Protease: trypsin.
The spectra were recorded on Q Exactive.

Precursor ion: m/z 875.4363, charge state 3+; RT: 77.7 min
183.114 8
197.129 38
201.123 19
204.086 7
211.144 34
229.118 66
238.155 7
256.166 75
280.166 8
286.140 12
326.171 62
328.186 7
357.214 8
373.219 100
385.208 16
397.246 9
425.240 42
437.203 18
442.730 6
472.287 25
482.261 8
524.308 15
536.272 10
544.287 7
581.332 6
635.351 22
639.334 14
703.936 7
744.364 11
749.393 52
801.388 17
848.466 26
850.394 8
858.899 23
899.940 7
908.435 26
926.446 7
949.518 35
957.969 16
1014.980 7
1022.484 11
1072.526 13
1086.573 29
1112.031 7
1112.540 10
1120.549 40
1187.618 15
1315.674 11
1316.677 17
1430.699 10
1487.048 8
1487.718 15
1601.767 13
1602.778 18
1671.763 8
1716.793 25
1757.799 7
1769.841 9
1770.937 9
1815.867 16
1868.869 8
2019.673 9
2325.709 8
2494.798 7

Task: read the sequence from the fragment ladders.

With m/z 875.4363 and charge 3+, the precursor has a neutral mass of 2623.287 Da.

y series, read from the C-terminus, starting from water plus a proton (19.018):
y(n) 373.219: +354.201 = a gap, not read here
y(n) 472.287: +99.068 = V
y(n) 635.351: +163.064 = Y
y(n) 749.393: +114.042 = N
y(n) 848.466: +99.073 = V
y(n) 949.518: +101.052 = T
y(n) 1086.573: +137.055 = H
y(n) 1187.618: +101.045 = T
y(n) 1315.674: +128.056 = Q
y(n) 1430.699: +115.025 = D
y(n) 1487.718: +57.019 = G
y(n) 1601.767: +114.049 = N
y(n) 1716.793: +115.026 = D
y(n) 1815.867: +99.074 = V
The whole peptide (MH+) lies 808.43 above the last y ion, matching a gap, not read here

For the b series, read from the N-terminus and start from a proton (1.007):
b(n) 256.166: +255.159 = maybe R + V; order not shown
b(n) 385.208: +129.042 = E
b(n) 482.261: +97.053 = P
b(n) 581.332: +99.071 = V

The complement of y 1815.867 lies 228.10 from b 581.332: maybe D + L/I, or E + V, or M + P, or N + N; order not shown

So far the sequence reads [255.159 Da]EPV[228.10 Da]VDNGDQTHTVNYV[354.201 Da], with masses in place of the unread parts.

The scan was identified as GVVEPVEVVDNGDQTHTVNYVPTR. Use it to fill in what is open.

GVV weighs 255.158, for the gap of 255.159.
EV weighs 228.111, for the gap of 228.10.
PTR weighs 354.202, for the gap of 354.201.
Calculated mass 2623.288 Da; observed 2623.287 Da.

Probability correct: 0.99
Labelled peaks: 183.11 (internal TV-H2O), 197.13 (internal PV), 201.12 (internal TV), 229.12 (internal VE), 238.16 (b3-H2O+), 256.17 (b3+), 326.17 (internal VEP), 328.19 (internal VVE), 357.21 (a4+), 373.22 (y3+), 385.21 (b4+), 425.24 (internal VVEP), 472.29 (y4+), 482.26 (b5+), 524.31 (internal PVEVV), 581.33 (b6+), 635.35 (y5+), 639.33 (internal PVEVVD), 744.36 (y13++), 749.39 (y6+), 801.39 (y14++), 848.47 (y7+), 850.39 (y15-NH3++), 858.90 (y15++), 908.44 (y16++), 949.52 (y8+), 957.97 (y17++), 1022.48 (y18++), 1086.57 (y9+), 1112.03 (y20-NH3++), 1112.54 (y20-NH3++ 13C), 1120.55 (y20++), 1187.62 (y10+), 1315.67 (y11+), 1316.68 (y11+ 13C), 1430.70 (y12+), 1487.72 (y13+), 1601.77 (y14+), 1602.78 (y14+ 13C), 1716.79 (y15+), 1815.87 (y16+)